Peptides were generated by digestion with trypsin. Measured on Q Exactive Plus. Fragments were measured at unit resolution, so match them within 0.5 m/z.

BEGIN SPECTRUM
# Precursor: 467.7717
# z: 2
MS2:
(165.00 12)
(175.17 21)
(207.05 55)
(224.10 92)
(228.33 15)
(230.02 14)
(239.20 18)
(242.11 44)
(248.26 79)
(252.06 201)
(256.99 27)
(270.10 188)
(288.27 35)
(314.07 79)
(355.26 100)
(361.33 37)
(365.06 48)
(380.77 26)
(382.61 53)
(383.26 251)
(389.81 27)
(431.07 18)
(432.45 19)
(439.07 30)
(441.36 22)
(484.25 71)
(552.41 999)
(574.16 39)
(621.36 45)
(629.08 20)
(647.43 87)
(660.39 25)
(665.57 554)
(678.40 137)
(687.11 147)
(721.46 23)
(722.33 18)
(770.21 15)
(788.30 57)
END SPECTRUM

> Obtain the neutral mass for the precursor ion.
933.529 Da; that is (m/z − 1.00728) times 2.

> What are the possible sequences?
(ac)-NLLTYLR
Confidence in the match: 90%

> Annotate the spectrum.
175.17 -> y1; 242.11 -> a2; 252.06 -> b2-18; 270.10 -> b2; 288.27 -> y2; 355.26 -> a3; 383.26 -> b3; 389.81 -> y6(2+); 484.25 -> b4; 552.41 -> y4; 647.43 -> b5; 665.57 -> y5

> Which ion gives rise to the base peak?
The ion at m/z 552.41 is y4, corresponding to the last 4 residues (TYLR), charge 1+.

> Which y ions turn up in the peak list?
y1, y2, y4, y5 and y6.

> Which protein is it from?
Small ribosomal subunit protein uS15 (rpsO, P21473), residues 65 to 71.